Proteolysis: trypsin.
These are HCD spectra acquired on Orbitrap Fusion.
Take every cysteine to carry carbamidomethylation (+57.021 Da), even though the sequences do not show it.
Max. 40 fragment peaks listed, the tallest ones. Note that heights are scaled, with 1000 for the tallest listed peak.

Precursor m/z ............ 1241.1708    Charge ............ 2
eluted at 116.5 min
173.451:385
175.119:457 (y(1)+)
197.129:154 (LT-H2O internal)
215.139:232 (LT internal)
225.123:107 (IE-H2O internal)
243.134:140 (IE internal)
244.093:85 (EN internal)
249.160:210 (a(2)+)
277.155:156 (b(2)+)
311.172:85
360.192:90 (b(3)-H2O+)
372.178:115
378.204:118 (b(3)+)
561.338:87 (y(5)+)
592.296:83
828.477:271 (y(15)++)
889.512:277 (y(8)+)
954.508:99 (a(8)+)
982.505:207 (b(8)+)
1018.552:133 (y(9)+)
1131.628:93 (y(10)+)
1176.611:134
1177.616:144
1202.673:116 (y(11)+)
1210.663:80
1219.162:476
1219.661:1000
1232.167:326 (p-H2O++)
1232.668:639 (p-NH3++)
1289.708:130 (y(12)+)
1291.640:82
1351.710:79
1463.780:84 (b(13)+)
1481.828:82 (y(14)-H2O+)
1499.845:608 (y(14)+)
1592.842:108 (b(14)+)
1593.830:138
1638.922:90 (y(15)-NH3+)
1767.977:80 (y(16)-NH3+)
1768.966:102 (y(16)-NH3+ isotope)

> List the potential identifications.
1. LYTYGVERPLSAIENLTATTLR: 99%

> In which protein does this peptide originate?
SPFH/Band 7/PHB domain protein (HMPREF0397_1662, D5REM7), residues 98 to 119.

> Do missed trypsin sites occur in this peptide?
None were missed.